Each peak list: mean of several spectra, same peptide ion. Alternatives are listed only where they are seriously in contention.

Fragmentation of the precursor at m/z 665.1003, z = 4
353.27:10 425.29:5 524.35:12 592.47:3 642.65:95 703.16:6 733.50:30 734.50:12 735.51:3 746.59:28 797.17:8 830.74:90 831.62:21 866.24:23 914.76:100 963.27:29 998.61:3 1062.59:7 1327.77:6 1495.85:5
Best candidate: SHQAVPLPPAPASSVRPLQFEDTGR
Confidence in the match: highly likely, 90%
Mods: none | Theoretical neutral mass: 2656.3721 Da | Share of listed intensity explained: 88% | Bond coverage: 8 of 24 | Order not shown by the fragments: S1-Q3, A4-L7, P11-A12, S14-R16, P17-R25
Fragment assignments: 353.27 b3, 592.47 a6, 642.65 y18+++, 703.16 y12++, 733.50 b7, 734.50 b7 isotope, 746.59 y13++, 830.74 y15++, 866.24 y16++, 914.76 y17++, 963.27 y18++, 998.61 b10, 1062.59 y9

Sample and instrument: The sample analysed here came from Zea mays. Fragmentation = HCD. Expect fragment mass errors of up to 0.5 m/z.